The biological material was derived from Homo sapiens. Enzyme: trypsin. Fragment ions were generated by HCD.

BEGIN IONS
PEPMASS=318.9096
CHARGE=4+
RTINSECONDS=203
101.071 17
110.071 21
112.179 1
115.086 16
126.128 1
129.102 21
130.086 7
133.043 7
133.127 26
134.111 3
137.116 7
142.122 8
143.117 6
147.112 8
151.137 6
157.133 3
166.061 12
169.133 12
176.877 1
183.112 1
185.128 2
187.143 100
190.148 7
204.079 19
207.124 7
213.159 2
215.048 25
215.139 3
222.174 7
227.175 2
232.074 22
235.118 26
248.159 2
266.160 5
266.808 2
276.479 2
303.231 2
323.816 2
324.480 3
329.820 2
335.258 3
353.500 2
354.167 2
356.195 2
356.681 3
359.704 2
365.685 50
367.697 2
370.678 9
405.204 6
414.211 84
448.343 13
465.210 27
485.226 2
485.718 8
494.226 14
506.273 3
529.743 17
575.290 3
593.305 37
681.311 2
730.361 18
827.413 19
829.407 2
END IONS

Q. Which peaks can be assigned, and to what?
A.
y1 +K 147.112
y2 +T 248.159
y4 +GC[Carbamidomethyl] 465.210
y5 +K 593.305
y6 +H 730.361
y6++ 365.685
y7 +P 827.413
y7++ 414.211
y7+++ 276.479
y8++ +C[Carbamidomethyl] 494.226
y8+++ 329.820
y9++ +A 529.743
y9+++ 353.500
b2 +TI 215.139
y1-H2O 129.102
y1-NH3 130.086
y5-H2O 575.290
y6-H2O++ 356.681
y7-H2O++ 405.204
y8-H2O++ 485.226
y8-NH3++ 485.718
a2 187.143
int. IA-CO 157.133
int. IA 185.128
int. AC[Carbamidomethyl]-CO 204.079
int. PH-CO 207.124
int. AC[Carbamidomethyl] 232.074
int. PH 235.118
int. HK 266.160
int. PHKGC[Carbamidomethyl]T 681.311
imm(H) 110.071
imm(C(cam)) 133.043

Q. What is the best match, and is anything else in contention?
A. TIAC[Carbamidomethyl]PHKGC[Carbamidomethyl]TK
Confidence in the match: 0.99

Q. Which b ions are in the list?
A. b2.